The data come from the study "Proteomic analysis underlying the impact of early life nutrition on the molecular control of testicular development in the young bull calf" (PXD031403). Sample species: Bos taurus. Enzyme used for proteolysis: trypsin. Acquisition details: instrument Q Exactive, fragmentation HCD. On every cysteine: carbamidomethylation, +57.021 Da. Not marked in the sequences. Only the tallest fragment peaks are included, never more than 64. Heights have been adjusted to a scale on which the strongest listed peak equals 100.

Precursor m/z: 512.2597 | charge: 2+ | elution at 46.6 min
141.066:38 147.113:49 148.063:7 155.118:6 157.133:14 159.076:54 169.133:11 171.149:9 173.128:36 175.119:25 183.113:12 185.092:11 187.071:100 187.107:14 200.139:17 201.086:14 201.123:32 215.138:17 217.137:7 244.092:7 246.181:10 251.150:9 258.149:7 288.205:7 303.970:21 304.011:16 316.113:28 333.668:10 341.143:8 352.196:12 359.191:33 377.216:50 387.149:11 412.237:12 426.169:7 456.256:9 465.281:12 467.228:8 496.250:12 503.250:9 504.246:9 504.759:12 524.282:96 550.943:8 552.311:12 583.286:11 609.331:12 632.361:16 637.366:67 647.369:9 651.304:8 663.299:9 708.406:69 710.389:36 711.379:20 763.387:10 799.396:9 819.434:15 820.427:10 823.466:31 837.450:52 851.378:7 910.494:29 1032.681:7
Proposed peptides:
- GEEALFTTR (high, 99%)
Modified residues: none
Theoretical neutral mass: 1022.5033 Da
Matched intensity: 44%
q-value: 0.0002
Protein match: Translocation protein SEC62 (SEC62, F1MUP3)
Residues: 67-75
Protein's organism: Bos taurus
Precursor neutral mass: 1022.505 Da
Annotation:
b(2)	187.071
y(4)	524.282
y(6)	708.406
y(5)	637.366
a(2)	159.076
y(7)	837.450
y(3)	377.216
b(3)	316.113
y(1)	175.119
y(7)-H2O	819.434
int EA	201.086
b(4)	387.149
prec-H2O++	503.250